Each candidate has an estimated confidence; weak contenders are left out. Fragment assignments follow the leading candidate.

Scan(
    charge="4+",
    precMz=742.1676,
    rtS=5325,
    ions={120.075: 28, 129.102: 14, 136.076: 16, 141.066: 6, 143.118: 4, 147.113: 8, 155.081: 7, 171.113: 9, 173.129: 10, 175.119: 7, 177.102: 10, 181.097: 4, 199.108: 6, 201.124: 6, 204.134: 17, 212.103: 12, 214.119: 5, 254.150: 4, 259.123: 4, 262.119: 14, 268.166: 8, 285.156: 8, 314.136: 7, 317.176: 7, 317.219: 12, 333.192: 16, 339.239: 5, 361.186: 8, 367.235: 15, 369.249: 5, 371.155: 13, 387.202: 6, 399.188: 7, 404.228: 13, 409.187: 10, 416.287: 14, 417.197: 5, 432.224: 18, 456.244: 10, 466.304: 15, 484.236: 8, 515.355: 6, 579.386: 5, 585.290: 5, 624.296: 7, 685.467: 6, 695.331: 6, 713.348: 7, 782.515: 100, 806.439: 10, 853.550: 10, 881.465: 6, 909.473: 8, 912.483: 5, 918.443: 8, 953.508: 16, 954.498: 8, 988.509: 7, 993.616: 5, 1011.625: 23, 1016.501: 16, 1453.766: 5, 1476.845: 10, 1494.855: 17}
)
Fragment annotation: none made
Ranking: none found

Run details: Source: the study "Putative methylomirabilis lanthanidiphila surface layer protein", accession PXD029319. The sample was obtained from Candidatus Methylomirabilis lanthanidiphila. The sample: material: enriched S-layer patches from bioreactor enrichment culture; medium: nitrite mineral medium with methane; extract: S-layer enrichment (SDS boiling, ultracentrifugation). The proteins were cleaved with trypsin. These spectra were measured on Q Exactive.